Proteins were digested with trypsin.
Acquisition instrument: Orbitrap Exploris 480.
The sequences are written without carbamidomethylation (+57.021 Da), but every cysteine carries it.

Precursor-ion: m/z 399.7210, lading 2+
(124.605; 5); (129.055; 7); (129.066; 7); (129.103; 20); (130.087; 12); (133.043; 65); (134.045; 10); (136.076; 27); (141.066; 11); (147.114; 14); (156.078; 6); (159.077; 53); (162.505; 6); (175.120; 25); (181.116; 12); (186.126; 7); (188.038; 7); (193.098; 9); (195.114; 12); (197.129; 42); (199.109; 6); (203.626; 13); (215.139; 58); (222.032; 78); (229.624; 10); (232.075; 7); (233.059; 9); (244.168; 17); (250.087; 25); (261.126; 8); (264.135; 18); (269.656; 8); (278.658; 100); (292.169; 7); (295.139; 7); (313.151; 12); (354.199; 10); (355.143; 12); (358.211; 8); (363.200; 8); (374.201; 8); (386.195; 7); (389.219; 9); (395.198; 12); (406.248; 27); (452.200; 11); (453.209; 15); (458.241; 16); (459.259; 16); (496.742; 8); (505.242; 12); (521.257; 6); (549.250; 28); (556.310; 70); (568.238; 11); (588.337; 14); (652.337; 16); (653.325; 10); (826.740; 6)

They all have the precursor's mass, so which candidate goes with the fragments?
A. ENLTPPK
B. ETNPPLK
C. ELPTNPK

Which one? C, ELPTNPK.

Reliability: very strong, 98%
Assigned peaks: [(278.658, "y5++"), (556.310, "y5"), (215.139, "a2"), (129.103, "y1-H2O"), (244.168, "y2"), (459.259, "y4"), (652.337, "b6"), (147.114, "y1"), (313.151, "internal PTN"), (130.087, "y1-NH3"), (269.656, "y5-H2O++"), (358.211, "y3"), (295.139, "internal PTN-H2O")]